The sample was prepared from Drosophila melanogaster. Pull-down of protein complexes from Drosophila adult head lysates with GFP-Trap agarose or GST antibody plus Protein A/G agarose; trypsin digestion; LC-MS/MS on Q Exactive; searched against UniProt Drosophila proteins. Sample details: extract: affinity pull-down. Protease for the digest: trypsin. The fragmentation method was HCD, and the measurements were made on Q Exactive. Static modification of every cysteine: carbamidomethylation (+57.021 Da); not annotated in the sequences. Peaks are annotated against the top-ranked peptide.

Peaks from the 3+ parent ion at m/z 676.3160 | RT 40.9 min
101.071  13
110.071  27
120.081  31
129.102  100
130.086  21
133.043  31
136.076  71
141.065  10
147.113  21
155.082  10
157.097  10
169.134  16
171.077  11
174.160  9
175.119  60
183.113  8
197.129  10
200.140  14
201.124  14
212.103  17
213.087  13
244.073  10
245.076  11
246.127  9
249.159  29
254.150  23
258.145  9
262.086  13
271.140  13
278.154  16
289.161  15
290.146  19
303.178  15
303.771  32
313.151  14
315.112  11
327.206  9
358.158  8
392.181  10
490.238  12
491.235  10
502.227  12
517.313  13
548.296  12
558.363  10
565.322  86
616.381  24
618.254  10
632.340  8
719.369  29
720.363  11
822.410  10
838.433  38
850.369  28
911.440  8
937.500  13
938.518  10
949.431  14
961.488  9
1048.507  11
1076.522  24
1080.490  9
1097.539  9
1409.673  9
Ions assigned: 175.12 (y_1) | 565.32 (y_5) | 838.43 (y_7) | 937.50 (y_8) | 1097.54 (y_9) | 1409.67 (y_12) | 618.25 (b_6) | 548.30 (y_5-17) | 1080.49 (y_9-17) | 258.15 (a_3) | 313.15 (int(PNT)) | 110.07 (imm. H) | 133.04 (imm. C(cam))
ID: N(deam)GICTAPNTCVCIPGHVR
Confidence: favoured
Observed mass: 2025.926 Da